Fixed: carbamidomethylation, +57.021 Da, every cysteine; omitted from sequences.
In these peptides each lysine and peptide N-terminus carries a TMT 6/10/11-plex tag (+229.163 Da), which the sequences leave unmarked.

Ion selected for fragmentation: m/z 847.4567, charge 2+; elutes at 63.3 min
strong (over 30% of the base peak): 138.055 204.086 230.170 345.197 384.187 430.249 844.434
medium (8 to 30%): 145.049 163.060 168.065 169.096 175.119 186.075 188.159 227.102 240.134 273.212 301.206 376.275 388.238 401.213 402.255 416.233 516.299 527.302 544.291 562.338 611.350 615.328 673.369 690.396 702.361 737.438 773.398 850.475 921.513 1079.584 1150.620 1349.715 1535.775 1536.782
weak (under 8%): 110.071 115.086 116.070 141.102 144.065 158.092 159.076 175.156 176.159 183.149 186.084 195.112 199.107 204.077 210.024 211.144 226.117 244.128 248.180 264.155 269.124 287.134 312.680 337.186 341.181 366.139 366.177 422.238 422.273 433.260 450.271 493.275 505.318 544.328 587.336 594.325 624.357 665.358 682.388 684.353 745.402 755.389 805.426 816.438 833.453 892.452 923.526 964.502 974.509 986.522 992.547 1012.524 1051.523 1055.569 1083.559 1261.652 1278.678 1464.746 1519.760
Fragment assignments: {"175.119": "y(1) +R", "401.213": "y(3) +PE", "611.350": "y(5) +PL", "682.388": "y(6) +A", "850.475": "y(8) +PA", "921.513": "y(9) +A", "992.547": "y(10) +A", "1079.584": "y(11) +S", "1150.620": "y(12) +A", "1278.678": "y(13) +Q", "1349.715": "y(14) +A", "345.197": "b(1) +D", "416.233": "b(2) +A", "544.291": "b(3) +Q", "615.328": "b(4) +A", "702.361": "b(5) +S", "773.398": "b(6) +A", "844.434": "b(7) +A", "1012.524": "b(9) +PA", "1083.559": "b(10) +A", "158.092": "y(1)-NH3", "287.134": "y(2)-NH3", "384.187": "y(3)-NH3", "594.325": "y(5)-NH3", "665.358": "y(6)-NH3", "833.453": "y(8)-NH3", "1261.652": "y(13)-NH3", "684.353": "b(5)-H2O", "755.389": "b(6)-H2O", "388.238": "a(2)", "516.299": "a(3)", "587.336": "a(4)", "745.402": "a(6)", "816.438": "a(7)", "1055.569": "a(10)", "240.134": "internal-AAP", "337.186": "internal-PAAP", "450.271": "internal-PAAPL", "230.170": "tag ion"}
Possible sequences:
1. DAQASAAPAAPLPER	0.99
PTMs: only the fixed ones | Chemical formula: C70[13C]4H121N20[15N]O24 | Calculated mass: 1692.8998 Da | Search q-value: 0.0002 | Protein: Equilibrative nucleoside transporter 1 (SLC29A1, Q99808) | Species: Homo sapiens

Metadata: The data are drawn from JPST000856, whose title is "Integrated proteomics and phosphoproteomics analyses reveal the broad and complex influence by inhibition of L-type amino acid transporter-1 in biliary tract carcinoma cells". The sample was obtained from Homo sapiens. The sample: strain: KKU-213; material: biliary tract cancer cells; extract: whole proteome. Protease: trypsin. Spectrometer: Q Exactive.